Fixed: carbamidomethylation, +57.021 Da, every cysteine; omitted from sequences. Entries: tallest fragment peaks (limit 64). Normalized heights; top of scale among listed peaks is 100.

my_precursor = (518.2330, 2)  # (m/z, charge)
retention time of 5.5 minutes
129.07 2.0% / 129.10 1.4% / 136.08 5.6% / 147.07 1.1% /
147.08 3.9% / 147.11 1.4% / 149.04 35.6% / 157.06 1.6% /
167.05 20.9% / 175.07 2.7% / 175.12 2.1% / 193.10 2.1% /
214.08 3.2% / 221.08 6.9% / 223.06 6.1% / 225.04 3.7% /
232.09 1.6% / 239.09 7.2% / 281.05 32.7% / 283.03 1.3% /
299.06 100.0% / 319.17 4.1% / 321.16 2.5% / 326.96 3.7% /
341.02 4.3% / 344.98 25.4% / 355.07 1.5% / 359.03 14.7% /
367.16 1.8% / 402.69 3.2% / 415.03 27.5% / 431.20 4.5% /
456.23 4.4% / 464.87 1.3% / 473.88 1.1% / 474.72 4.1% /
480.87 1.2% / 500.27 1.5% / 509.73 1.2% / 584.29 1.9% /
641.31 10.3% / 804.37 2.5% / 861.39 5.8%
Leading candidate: SSGYGQHGSR 99%
Modified residues: none
Elemental formula: C41H62N16O16
Error: -1.5 ppm
Explained intensity: 17%
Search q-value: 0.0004
Observed mass: 1034.451 Da
Specificity: one end was not made by the enzyme
Peak annotations:
imm. Y: 136.08
a2: 147.08
b2-H2O: 157.06
b2: 175.07
y1: 175.12
b3-H2O: 214.08
b3: 232.09
y3: 319.17
y6++: 321.16
y7++: 402.69
y8++: 431.20
y4: 456.23
y9++: 474.72
y5: 584.29
y6: 641.31
y7: 804.37
y8: 861.39

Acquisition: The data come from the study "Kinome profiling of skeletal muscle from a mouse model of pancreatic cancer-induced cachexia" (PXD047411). The sample originates from Mus musculus. Recorded for this sample: strain: C57BL/6J; material: quadriceps muscle; extract: multiplexed kinase inhibitor bead enrichment. Digestion enzyme: trypsin. Data were collected with HCD fragmentation on Q Exactive HF.